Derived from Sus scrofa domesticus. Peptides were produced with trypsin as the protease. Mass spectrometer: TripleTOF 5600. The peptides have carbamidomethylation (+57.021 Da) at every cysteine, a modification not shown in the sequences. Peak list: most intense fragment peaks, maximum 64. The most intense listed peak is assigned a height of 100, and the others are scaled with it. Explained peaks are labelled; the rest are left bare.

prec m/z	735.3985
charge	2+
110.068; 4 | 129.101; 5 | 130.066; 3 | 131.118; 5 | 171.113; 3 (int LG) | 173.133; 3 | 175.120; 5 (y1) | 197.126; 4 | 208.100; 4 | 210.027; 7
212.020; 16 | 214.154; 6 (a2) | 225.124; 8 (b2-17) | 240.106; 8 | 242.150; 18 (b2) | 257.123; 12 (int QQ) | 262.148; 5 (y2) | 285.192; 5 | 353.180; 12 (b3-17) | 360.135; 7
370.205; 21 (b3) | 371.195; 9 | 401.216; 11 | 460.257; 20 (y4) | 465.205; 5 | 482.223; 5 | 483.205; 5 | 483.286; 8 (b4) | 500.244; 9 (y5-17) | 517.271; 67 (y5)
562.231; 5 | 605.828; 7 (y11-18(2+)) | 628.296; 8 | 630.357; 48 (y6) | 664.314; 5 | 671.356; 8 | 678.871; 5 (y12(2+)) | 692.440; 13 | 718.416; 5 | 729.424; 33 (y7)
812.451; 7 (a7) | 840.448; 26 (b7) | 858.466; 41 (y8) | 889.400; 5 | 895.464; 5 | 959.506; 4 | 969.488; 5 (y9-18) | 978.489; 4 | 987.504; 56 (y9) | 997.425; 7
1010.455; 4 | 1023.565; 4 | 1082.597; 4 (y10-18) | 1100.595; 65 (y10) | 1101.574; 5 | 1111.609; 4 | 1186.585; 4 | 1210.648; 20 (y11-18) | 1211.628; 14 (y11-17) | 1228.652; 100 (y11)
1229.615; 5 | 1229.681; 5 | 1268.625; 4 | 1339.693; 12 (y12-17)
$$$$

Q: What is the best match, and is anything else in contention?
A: IQQLEEVLGPTSR (prob. 99%)